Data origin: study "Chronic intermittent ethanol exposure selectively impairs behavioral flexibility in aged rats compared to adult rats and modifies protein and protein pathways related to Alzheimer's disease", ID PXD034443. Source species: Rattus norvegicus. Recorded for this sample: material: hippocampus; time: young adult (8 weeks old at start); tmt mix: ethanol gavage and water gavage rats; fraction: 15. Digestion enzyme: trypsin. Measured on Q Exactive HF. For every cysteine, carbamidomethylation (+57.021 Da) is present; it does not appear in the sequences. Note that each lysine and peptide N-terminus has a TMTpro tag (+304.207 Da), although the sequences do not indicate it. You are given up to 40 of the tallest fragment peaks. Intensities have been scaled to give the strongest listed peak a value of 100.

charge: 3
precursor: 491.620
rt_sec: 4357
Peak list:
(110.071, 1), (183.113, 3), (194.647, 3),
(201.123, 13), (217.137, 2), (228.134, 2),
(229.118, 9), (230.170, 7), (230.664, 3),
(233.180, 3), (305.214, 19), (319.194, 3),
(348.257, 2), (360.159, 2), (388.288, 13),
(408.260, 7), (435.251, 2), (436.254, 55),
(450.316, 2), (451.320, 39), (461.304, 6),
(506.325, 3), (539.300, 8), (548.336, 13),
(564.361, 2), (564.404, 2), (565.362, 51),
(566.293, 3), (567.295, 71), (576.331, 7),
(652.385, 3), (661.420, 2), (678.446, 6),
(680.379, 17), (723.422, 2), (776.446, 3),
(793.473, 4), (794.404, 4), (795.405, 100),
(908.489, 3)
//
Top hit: MMLDLNK
ID confidence: very high
Other contenders: none close
Elemental formula: C52[13C]14H115N11[15N]4O17S2
Theoretical neutral mass: 1471.8388 Da
Matched intensity: 85%
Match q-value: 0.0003
Protein match: Trifunctional enzyme subunit beta, mitochondrial (Hadhb, Q60587)
Taxon: Rattus norvegicus
Peak identities: y1 +K = 451.32, y2 +N = 565.36, y3 +L = 678.45, y4 +D = 793.47, b1 +M = 436.25, b2 +M = 567.30, b3 +L = 680.38, b4 +D = 795.41, b5 +L = 908.49, y2-NH3 = 548.34, y3-NH3 = 661.42, y4-NH3 = 776.45, a1 = 408.26, a2 = 539.30, a3 = 652.39, internal LD-CO = 201.12, internal LN = 228.13, internal LD = 229.12, internal MLD = 360.16, whole tag = 305.21